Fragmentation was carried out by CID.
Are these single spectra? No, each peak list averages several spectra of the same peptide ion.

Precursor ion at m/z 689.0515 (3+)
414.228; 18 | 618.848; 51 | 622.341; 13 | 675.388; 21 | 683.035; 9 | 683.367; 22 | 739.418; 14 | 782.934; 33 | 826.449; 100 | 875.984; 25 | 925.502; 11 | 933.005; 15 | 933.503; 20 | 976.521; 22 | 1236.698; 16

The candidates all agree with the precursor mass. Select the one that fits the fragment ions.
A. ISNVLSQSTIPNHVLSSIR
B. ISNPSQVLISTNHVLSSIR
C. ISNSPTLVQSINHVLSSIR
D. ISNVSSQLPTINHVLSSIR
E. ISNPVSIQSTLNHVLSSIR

ISNVSSQLPTINHVLSSIR (D). Matched b and y ions per candidate: 8 for A, 4 for B, 4 for C, 11 for D and 4 for E.

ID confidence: near certain, 99%
Fragment assignments:
414.228  b4
618.848  y11(2+)
622.341  y17(3+)
675.388  y12(2+)
683.035  precursor-H2O(3+)
683.367  precursor-NH3(3+)
739.418  y13(2+)
782.934  y14(2+)
826.449  y15(2+)
875.984  y16(2+)
925.502  y8
933.005  y17(2+)
933.503  y17(2+)+i
976.521  y18(2+)
1236.698  y11